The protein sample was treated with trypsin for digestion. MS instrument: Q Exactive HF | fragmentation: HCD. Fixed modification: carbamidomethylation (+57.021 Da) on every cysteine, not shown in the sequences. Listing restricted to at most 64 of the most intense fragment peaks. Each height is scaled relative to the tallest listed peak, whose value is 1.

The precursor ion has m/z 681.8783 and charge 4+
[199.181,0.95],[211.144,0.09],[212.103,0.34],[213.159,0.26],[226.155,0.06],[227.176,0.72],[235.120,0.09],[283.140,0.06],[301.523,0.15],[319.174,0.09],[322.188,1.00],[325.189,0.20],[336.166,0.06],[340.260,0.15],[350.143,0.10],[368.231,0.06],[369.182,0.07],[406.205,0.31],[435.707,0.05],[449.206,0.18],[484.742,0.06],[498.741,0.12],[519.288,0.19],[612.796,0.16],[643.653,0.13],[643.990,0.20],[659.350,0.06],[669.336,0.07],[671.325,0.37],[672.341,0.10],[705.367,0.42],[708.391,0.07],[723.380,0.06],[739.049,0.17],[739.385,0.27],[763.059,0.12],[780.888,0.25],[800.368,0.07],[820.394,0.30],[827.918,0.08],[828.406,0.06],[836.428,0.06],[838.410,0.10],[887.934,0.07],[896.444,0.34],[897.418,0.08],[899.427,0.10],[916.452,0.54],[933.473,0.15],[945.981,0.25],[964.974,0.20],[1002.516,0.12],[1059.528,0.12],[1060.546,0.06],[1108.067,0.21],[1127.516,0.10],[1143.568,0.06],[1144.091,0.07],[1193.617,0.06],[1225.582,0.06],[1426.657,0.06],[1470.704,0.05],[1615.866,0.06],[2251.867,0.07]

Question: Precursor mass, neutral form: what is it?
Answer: Mass (neutral) 2723.484 Da, computed as (m/z − 1.00728) × 4.

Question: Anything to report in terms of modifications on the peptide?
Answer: Modifications to report: none.

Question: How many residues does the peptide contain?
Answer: Residue count: 23.

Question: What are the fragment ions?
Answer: 322.188 = y2 | 671.325 = y5 | 336.166 = y5++ | 800.368 = y6 | 899.427 = y7 | 827.918 = y13++ | 896.444 = y14++ | 945.981 = y15++ | 1002.516 = y16++ | 1059.528 = y17++ | 1108.067 = y18++ | 739.049 = y18+++ | 1143.568 = y19++ | 227.176 = b2 | 340.260 = b3 | 887.934 = y14-NH3++ | 199.181 = a2 | 212.103 = internal-PN | 213.159 = internal-LV | 235.120 = internal-PH | 283.140 = internal-APN | 325.189 = internal-PNI | 739.385 = y18+++ isotope

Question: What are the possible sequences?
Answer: LLLVAPNIVHVERELEVEPHDFR (firm, 99%)
Probably mixed in: LPGVDDREQVLDWLSGSR/3 at m/z 681.35, with 211.144 = b2 | 319.174 = y3 | 406.205 = y4 | 519.288 = y5 | 705.367 = y6 | 820.394 = y7